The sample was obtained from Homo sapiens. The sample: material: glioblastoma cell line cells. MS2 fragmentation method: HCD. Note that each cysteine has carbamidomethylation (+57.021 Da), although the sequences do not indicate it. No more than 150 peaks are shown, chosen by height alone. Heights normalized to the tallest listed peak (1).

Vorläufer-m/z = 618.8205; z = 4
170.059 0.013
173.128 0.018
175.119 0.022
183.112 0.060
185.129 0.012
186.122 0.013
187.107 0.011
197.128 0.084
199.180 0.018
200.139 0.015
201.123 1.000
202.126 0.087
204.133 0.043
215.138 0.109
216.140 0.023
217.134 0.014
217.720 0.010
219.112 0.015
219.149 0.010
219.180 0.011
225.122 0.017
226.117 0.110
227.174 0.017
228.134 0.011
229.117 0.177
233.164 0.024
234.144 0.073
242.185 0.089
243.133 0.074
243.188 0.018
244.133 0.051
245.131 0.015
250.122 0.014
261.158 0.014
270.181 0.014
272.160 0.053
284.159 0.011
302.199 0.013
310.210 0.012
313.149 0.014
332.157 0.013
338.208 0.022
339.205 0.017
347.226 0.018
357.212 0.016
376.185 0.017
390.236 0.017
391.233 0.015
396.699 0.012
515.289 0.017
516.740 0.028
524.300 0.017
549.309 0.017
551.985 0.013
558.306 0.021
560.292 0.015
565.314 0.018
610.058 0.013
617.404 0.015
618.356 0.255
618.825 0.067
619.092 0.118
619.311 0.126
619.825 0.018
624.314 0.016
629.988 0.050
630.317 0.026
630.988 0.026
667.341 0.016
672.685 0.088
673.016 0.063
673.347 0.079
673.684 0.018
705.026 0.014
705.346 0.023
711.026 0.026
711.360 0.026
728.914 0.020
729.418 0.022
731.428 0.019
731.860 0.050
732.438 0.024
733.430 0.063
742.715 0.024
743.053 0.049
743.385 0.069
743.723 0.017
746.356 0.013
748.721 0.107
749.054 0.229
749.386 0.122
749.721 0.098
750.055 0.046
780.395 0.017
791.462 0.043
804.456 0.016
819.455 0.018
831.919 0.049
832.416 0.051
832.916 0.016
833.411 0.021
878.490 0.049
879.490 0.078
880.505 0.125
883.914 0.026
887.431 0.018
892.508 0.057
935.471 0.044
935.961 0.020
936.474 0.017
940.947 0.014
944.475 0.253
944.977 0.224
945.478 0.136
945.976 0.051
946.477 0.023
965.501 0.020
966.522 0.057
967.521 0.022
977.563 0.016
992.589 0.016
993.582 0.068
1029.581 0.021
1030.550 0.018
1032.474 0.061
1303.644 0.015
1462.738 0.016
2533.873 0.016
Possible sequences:
  DILDKPQSICCLHTMLSLLSK | high
Chemical formula: C106H182N28O33S3
Precursor error: -2.3 ppm
Bond coverage: 11 of 20
Taxon: Homo sapiens
Residues the ladder does not order: D1-I2, P6-Q7, S8-I9, C10-L12, M15-L18, S20-K21
Identified fragments:
  199.180 internal-IL-CO
  201.123 a2
  202.126 a2 M+1
  217.134 internal-ML-CO
  226.117 internal-PQ
  227.174 internal-IL
  229.117 b2
  234.144 y2
  245.131 internal-ML
  284.159 b5-H2O^2
  313.149 internal-PQS
  347.226 y3
  357.212 internal-LDK
  515.289 y9^2
  629.988 y16^3
  630.317 y16^3 M+1
  672.685 y17^3
  673.016 y17^3 M+1
  673.347 y17^3 M+2
  673.684 y17^3 M+3
  711.026 y18^3
  711.360 y18^3 M+1
  731.860 y12^2
  748.721 y19^3
  749.054 y19^3 M+1
  749.386 y19^3 M+2
  749.721 y19^3 M+3
  791.462 y7
  831.919 y14^2
  832.416 y14^2 M+1
  832.916 y14^2 M+2
  833.411 y14^2 M+3
  887.431 y15-NH3^2
  892.508 y8
  935.471 y16-H2O^2
  935.961 y16-NH3^2
  944.475 y16^2
  944.977 y16^2 M+1
  945.478 y16^2 M+2
  945.976 y16^2 M+3
  1029.581 y9